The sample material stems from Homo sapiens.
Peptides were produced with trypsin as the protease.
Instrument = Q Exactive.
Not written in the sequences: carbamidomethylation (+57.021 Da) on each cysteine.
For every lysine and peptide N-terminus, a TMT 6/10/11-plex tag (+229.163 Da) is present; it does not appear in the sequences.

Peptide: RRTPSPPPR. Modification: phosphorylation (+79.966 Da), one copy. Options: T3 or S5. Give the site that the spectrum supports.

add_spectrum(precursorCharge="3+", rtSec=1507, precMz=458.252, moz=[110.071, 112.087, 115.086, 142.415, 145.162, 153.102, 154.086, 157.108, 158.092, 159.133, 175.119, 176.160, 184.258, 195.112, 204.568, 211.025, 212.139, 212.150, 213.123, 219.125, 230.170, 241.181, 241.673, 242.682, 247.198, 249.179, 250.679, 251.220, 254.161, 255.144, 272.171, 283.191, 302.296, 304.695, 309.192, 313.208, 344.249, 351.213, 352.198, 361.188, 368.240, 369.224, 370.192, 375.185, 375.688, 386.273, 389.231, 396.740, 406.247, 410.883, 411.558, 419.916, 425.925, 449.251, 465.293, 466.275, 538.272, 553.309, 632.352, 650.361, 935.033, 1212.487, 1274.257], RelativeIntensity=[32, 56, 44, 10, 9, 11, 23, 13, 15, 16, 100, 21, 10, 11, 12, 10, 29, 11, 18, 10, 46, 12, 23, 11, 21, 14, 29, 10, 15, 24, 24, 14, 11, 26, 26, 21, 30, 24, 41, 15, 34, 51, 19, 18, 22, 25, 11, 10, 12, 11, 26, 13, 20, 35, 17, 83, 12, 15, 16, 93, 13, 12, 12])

The modification sits at T3, so the peptide is RRT[+79.9663]PSPPPR. T3 accounts for y5 at 553.309 and y6 at 650.361, which S5 cannot do.

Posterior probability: 99%
Interpreted peaks: y1 175.119, y6 650.361, y4 466.275, imm. R-NH3 112.087, y3 369.224, tag ion 230.170, y3-NH3 352.198, y4-NH3 449.251, b1 386.273, y3-H2O 351.213, y2-NH3 255.144, y2 272.171, b3-H3PO4^2+ 313.208, y6-H2O 632.352, y1-NH3 158.092, y2-H2O 254.161, y5 553.309, y1-H2O 157.108